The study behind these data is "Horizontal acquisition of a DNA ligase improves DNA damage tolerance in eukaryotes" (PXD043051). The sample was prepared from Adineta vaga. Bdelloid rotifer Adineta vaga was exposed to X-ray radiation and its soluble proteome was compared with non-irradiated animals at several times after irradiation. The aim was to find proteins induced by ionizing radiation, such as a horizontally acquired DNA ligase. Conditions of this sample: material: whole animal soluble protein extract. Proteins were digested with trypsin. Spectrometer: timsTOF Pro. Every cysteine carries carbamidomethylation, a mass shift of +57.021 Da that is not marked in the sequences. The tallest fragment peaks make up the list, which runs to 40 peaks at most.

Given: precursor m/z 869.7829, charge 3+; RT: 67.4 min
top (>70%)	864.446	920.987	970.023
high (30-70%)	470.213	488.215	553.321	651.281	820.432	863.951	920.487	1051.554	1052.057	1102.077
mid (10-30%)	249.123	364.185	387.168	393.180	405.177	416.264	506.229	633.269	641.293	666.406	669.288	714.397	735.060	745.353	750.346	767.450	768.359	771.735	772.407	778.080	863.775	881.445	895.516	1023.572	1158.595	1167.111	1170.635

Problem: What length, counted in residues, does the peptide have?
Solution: Length: 23 residues.

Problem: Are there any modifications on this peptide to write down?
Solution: No reportable modification.

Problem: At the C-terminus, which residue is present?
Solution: R, arginine.

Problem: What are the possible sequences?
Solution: EFQTYVLSPDKEFGAQTIHAIGR
Conf.: almost certain
Lower-ranked matches: n/a

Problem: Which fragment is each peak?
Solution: 249.123 [a2], 364.185 [int(TYV)], 387.168 [b3-H2O], 393.180 [int(QTY)], 405.177 [b3], 416.264 [y4], 488.215 [b4-H2O], 506.229 [b4], 553.321 [y5], 641.293 [a5], 651.281 [b5-H2O], 666.406 [y6], 669.288 [b5], 714.397 [y13 2+], 735.060 [y20 3+], 750.346 [b6-H2O], 767.450 [y7], 768.359 [b6], 820.432 [y15 2+], 863.775 [precursor-H2O 3+], 863.951 [y16 2+], 864.446 [y16 2+ iso1], 881.445 [b7], 895.516 [y8], 920.487 [y17 2+], 920.987 [y17 2+ iso1], 970.023 [y18 2+], 1023.572 [y10], 1051.554 [y19 2+], 1052.057 [y19 2+ iso1], 1102.077 [y20 2+], 1170.635 [y11]